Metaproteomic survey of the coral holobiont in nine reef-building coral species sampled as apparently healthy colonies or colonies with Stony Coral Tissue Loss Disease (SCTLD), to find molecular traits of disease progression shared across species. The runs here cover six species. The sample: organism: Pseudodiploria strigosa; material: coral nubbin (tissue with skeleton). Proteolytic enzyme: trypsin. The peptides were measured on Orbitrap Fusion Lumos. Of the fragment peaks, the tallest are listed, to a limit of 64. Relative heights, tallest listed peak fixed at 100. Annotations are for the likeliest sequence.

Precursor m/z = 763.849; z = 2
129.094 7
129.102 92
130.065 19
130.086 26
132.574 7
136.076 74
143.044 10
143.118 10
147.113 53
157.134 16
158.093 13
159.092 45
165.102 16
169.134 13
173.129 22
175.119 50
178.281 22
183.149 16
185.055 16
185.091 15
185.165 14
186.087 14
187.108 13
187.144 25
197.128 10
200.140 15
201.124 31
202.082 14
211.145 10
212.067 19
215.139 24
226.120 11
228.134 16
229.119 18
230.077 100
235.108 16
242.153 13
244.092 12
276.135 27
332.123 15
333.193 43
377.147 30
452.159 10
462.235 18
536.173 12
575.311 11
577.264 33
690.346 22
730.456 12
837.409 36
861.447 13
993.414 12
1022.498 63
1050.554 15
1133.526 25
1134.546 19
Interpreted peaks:
129.102  y1-H2O
130.086  y1-NH3
147.113  y1
159.092  Imm-W
202.082  a2
212.067  b2-H2O
230.077  b2
333.193  y2
377.147  b3
462.235  y3
577.264  y4
690.346  y5
837.409  y6
1022.498  y8
1133.526  y9-NH3
Interpretation: DNFQGQFLDEWK (confidence 0.99)
Chemical formula: C70H95N17O22
Monoisotopic mass: 1525.6838 Da
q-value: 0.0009
Residues the ladder does not order: D1-N2, G5-Q6